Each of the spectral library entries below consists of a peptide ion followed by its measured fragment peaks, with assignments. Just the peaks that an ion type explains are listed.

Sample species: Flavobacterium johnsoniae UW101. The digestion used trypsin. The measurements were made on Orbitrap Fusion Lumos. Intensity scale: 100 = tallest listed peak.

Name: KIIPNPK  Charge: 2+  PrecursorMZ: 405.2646
<pre>
101.107 8 a1
129.102 100 y1-H2O
130.086 5 y1-NH3
147.112 17 y1
212.102 28 PN internal
214.191 5 a2
224.175 5 b2-H2O
225.159 13 b2-NH3
226.154 19 y2-H2O
242.186 5 b2
244.165 84 y2
325.186 11 IPN internal
327.275 5 a3
337.260 6 b3-H2O
338.243 6 b3-NH3
341.181 10 y3-NH3
355.270 7 b3
358.208 11 y3
396.750 4 prec-NH3++
437.253 3 y4-H2O
438.233 8 y4-NH3
455.260 85 y4
549.338 5 b5-NH3
568.343 49 y5
681.427 20 y6
</pre>
Match probability: 99%

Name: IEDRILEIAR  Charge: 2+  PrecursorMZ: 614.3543
<pre>
112.086 2 Imm-R-NH3
158.091 8 y1-NH3
175.118 48 y1
215.138 14 a2
229.128 9 y2-NH3
243.133 11 b2
246.156 5 y2
342.212 3 y3-NH3
359.239 27 y3
435.778 60 y7++
488.280 8 y4
493.291 100 y8++
497.234 6 b4-NH3
514.261 7 b4
601.365 17 y5
605.349 7 prec-H2O++
605.844 14 prec-NH3++
610.320 3 b5-NH3
627.345 7 b5
714.449 19 y6
740.428 7 b6
841.472 4 a7
853.522 4 y7-NH3
869.469 52 b7
954.554 3 a8
968.549 22 y8-NH3
982.554 20 b8
1025.594 12 a9
1053.589 30 b9
1097.589 21 y9-NH3
</pre>
Match probability: 99%

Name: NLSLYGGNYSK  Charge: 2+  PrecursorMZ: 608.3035
<pre>
129.102 21 y1-H2O
136.075 8 Imm-Y
147.113 9 y1
173.128 8 LS-CO internal
183.113 21 LS-H2O internal
200.139 100 a2
201.123 4 LS internal
211.107 8 b2-NH3
228.134 46 b2
234.145 9 y2
297.156 34 b3-H2O
315.166 7 b3
392.155 7 YGGN internal
397.208 10 y3
410.239 5 b4-H2O
511.250 4 y4
568.272 8 y5
625.294 43 y6
705.356 9 b7
771.331 4 y7-NH3
788.360 65 y7
901.442 30 y8
970.456 4 y9-H2O
971.442 4 y9-NH3
988.473 89 y9
</pre>
Match probability: 99%